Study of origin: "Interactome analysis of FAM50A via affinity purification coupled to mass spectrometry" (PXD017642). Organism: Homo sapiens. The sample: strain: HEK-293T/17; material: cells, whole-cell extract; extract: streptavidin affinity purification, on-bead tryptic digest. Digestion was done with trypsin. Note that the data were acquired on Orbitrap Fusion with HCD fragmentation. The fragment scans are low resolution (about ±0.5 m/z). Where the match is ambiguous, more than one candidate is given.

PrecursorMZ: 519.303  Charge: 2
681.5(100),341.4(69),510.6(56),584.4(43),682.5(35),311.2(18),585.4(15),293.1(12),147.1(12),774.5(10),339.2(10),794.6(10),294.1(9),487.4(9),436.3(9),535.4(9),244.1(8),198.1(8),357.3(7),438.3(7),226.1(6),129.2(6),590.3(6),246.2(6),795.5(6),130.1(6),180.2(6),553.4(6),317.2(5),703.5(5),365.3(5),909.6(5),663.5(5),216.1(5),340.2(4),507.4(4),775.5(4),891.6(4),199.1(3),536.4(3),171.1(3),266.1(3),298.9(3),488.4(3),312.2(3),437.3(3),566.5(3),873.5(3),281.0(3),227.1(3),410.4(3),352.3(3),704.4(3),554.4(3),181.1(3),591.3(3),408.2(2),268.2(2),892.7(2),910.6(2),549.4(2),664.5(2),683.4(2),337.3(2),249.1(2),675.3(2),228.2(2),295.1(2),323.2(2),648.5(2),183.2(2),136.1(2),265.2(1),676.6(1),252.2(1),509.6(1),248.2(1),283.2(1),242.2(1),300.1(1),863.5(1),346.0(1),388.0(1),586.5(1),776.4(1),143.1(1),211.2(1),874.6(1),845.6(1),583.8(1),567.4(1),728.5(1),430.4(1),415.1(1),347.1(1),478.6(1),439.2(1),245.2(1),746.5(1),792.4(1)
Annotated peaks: 147.1 y1 | 246.2 y2 | 317.2 y3 | 487.4 y5 | 584.4 y6 | 293.1 y6^2 | 681.5 y7 | 341.4 y7^2 | 794.6 y8 | 909.6 y9 | 244.1 b2 | 357.3 b3 | 129.2 y1-H2O | 566.5 y6-H2O | 663.5 y7-H2O | 226.1 b2-H2O | 339.2 b3-H2O | 436.3 b4-H2O | 590.3 b6-H2O | 703.5 b7-H2O | 774.5 b8-H2O | 873.5 b9-H2O | 216.1 a2 | 510.6 precursor-H2O^2 | 488.4 y5 iso1 | 585.4 y6 iso1 | 682.5 y7 iso1 | 795.5 y8 iso1 | 910.6 y9 iso1
Call: QS[+27.9949]LPPGLAVK, probability 75%; alternatively [+27.9949]-QSLPPGLAVK, probability 15%
These differ only in where the modification sits.
Protein match: Large ribosomal subunit protein eL38 (RPL38, P63173) | Protein positions: 58-67 | Neutral mass: 1036.591 Da